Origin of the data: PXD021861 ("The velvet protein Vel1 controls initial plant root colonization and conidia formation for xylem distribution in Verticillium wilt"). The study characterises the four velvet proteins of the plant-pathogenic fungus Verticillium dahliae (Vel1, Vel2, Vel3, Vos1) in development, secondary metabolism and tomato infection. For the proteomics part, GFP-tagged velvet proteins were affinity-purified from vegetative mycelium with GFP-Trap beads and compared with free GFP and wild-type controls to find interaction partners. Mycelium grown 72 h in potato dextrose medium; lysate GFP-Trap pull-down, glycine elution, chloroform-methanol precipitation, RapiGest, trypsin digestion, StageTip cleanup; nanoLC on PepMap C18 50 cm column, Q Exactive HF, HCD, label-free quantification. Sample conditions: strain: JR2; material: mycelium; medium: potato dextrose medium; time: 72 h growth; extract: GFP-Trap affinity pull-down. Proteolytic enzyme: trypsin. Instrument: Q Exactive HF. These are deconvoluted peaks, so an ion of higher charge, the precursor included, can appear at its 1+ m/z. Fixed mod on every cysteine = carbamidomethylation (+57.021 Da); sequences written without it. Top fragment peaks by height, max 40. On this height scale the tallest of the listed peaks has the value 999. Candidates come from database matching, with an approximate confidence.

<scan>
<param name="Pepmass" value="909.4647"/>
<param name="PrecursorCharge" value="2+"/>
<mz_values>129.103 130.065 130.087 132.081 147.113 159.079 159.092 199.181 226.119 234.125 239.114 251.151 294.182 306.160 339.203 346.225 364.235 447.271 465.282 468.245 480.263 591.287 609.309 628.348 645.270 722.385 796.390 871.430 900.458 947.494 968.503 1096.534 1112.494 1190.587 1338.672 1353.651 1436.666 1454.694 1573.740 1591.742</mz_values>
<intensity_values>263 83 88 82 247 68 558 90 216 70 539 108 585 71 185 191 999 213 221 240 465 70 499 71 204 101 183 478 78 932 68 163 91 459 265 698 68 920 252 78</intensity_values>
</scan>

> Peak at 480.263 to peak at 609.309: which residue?
The distance between the peaks is 129.046, which fits the residue mass of glutamate (E), 129.043.

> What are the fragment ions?
y1 +K at 147.113; y2 +F at 294.182; y3 +W at 480.263; y4 +E at 609.309; y5 +I at 722.385; y7 +PQ at 947.494; y9 +NE at 1190.587; y10 +Y at 1353.651; y11 +T at 1454.694; y12 +H at 1591.742; y12²⁺ at 796.390; b3 +LLH at 364.235; b4 +T at 465.282; b5 +Y at 628.348; b7 +NE at 871.430; b9 +PQ at 1096.534; b11 +IE at 1338.672; y1-H2O at 129.103; y1-NH3 at 130.087; y4-H2O at 591.287; y11-H2O at 1436.666; y12-H2O at 1573.740; b3-H2O at 346.225; b4-H2O at 447.271; a2 at 199.181; p-H2O²⁺ at 900.458; internal-PQ at 226.119; internal-HT at 239.114; internal-LH at 251.151; internal-PQI at 339.203; internal-EPQI at 468.245; imm. W at 159.092

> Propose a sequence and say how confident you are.
1. LLHTYNEPQIEWFK [confident, 99%]

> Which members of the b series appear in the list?
b3, b4, b5, b7, b9 and b11.

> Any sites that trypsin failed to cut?
Zero.